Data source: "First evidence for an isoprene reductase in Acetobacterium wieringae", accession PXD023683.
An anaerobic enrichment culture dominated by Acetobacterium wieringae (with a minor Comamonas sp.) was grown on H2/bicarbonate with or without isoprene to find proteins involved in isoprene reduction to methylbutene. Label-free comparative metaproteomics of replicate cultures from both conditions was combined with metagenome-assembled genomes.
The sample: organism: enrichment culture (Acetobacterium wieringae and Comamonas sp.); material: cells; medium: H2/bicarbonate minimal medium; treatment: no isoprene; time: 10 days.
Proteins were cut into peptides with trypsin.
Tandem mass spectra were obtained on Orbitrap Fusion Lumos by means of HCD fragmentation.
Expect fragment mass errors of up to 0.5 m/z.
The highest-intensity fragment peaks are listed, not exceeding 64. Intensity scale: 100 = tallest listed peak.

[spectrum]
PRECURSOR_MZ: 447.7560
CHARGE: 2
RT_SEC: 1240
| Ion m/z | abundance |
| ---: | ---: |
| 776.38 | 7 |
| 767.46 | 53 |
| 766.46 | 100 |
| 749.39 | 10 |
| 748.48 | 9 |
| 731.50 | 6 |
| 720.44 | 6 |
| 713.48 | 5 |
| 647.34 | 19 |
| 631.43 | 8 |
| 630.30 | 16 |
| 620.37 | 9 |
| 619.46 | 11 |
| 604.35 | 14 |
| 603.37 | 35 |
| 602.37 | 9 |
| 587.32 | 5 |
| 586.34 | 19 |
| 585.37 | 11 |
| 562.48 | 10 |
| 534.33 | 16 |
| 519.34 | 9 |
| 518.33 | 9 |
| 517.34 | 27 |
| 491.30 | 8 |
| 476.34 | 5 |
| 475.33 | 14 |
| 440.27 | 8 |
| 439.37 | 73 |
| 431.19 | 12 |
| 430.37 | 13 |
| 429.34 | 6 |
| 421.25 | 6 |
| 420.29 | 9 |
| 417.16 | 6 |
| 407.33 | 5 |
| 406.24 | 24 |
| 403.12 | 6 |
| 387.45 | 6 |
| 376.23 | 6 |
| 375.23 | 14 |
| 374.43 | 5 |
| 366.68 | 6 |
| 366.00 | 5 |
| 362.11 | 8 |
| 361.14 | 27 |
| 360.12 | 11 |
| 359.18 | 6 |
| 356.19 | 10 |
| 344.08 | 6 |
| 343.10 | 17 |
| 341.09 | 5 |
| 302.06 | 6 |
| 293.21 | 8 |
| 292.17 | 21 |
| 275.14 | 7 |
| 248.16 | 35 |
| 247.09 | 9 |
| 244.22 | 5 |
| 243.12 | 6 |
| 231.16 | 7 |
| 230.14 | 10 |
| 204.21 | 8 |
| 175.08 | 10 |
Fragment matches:
- y2 +TK, 248.16
- y3 +I, 361.14
- y4 +N, 475.33
- y5 +Q, 603.37
- y6 +Y, 766.46
- b2 +KY, 292.17
- b3 +Q, 420.29
- b4 +N, 534.33
- b5 +I, 647.34
- b6 +T, 748.48
- y2-H2O, 230.14
- y5-H2O, 585.37
- y5-NH3, 586.34
- y6-NH3, 749.39
- b2-NH3, 275.14
- b3-NH3, 403.12
- b4-NH3, 517.34
- b5-NH3, 630.30
- a6, 720.44
- y3+i, 362.11
- y4+i, 476.34
- b4-NH3+i, 518.33
- y5-NH3+i, 587.32
- y5+i, 604.35
- b5-NH3+i, 631.43
- y6+i, 767.46
Best hit: KYQNITK
How sure: confident, 99%
Mods: none
Mass error: +0.4 ppm
Intensity explained: 57%
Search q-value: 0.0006
Measured neutral mass: 893.497 Da